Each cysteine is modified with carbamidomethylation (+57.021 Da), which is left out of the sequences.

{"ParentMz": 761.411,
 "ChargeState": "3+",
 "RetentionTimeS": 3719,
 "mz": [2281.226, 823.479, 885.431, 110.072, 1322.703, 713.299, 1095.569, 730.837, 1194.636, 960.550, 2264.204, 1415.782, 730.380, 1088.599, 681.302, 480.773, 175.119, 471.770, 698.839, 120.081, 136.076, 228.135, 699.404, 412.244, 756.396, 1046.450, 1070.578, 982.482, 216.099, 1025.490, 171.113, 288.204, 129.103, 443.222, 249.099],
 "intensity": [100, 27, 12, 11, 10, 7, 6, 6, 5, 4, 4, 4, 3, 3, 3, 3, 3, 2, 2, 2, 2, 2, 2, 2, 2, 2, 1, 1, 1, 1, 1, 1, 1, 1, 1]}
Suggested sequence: RVEELEEPLVQHPTLHISR - 0.90
PTMs: none
Theoretical neutral mass: 2281.2179 Da
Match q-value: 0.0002
Protein: Uncharacterized protein (CG2164, Q8IMJ2)
Observed mass: 2281.211 Da
Stretches of unproven order: R1-E6, P13-S18
Ions assigned:
175.12: y1 +R
823.48: y7
412.24: y7++
960.55: y8 +H
480.77: y8++
1088.60: y9 +Q
699.40: y12++ +PLV
756.40: b6
885.43: b7 +E
443.22: b7++
982.48: b8 +P
1095.57: b9 +L
1194.64: b10 +V
1322.70: b11 +Q
730.38: b12++ +H
471.77: y8-H2O++
1070.58: y9-H2O
228.14: internal VQ
110.07: imm. H

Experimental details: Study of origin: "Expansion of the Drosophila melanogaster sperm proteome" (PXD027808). The sample material stems from Drosophila melanogaster. The sample: strain: w1118; material: sperm from seminal vesicles; time: 7 days old; medium: cornmeal medium. Peptides were generated by digestion with trypsin. The mass spectrometer used for acquisition was Q Exactive.